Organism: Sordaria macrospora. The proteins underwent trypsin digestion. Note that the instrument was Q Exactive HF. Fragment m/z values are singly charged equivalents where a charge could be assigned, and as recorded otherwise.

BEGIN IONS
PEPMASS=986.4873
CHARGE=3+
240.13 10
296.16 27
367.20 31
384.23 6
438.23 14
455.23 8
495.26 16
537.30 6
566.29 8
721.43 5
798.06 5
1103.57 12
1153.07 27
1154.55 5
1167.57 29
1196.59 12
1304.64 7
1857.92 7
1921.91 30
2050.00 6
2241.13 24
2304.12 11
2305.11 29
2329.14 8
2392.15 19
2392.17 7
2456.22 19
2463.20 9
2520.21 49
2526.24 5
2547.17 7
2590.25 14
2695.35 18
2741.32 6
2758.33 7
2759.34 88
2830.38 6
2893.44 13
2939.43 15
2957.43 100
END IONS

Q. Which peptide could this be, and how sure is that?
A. [Formyl]-VAPAAGASPSAKPQYTQHPM[Oxidation]SDAIGSFVK 0.90

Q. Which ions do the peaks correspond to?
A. [(537.30, "y5"), (721.43, "y7"), (1167.57, "y11"), (1304.64, "y12"), (1921.91, "y17"), (2050.00, "y18"), (2305.11, "y21"), (1153.07, "y21 2+"), (2392.17, "y22"), (1196.59, "y22 2+"), (2463.20, "y23"), (2520.21, "y24"), (2759.34, "y27"), (2830.38, "y28"), (296.16, "b3"), (367.20, "b4"), (438.23, "b5"), (495.26, "b6"), (566.29, "b7"), (1154.55, "b23 2+"), (1103.57, "y11-CH4SO"), (1857.92, "y17-CH4SO"), (2241.13, "y21-CH4SO"), (2456.22, "y24-CH4SO"), (2695.35, "y27-CH4SO"), (2741.32, "y27-H2O"), (2547.17, "b26-H2O"), (2957.43, "parent"), (240.13, "int. APA"), (384.23, "int. PSAK"), (455.23, "int. PAAGAS")]